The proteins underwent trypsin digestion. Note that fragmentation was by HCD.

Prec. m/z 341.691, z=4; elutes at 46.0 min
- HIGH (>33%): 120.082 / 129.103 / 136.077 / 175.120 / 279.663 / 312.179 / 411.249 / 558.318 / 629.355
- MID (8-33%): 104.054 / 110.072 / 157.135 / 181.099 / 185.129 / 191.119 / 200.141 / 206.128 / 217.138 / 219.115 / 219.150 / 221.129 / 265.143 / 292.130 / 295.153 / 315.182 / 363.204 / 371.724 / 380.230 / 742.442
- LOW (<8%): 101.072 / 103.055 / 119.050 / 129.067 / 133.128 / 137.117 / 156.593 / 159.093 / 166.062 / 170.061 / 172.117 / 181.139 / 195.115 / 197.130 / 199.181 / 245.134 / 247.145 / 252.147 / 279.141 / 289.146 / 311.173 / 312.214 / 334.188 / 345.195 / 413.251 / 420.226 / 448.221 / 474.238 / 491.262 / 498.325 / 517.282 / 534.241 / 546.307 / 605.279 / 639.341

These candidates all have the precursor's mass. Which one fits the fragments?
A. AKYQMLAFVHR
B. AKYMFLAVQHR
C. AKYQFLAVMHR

(A)

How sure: confident, 99%
Assigned peaks: [(175.120, "y1"), (312.179, "y2"), (156.593, "y2^2+"), (411.249, "y3"), (206.128, "y3^2+"), (558.318, "y4"), (279.663, "y4^2+"), (629.355, "y5"), (315.182, "y5^2+"), (742.442, "y6"), (371.724, "y6^2+"), (200.141, "b2"), (363.204, "b3"), (491.262, "b4"), (295.153, "y2-NH3"), (345.195, "b3-H2O"), (474.238, "b4-NH3"), (605.279, "b5-NH3"), (157.135, "internal-LA-CO"), (185.129, "internal-LA"), (191.119, "internal-AF-CO"), (217.138, "internal-ML-CO"), (219.115, "internal-AF"), (219.150, "internal-FV-CO"), (245.134, "internal-ML"), (247.145, "internal-FV"), (292.130, "internal-YQ"), (420.226, "internal-KYQ"), (101.072, "immonium Q"), (104.054, "immonium M"), (110.072, "immonium H"), (120.082, "immonium F"), (136.077, "immonium Y")]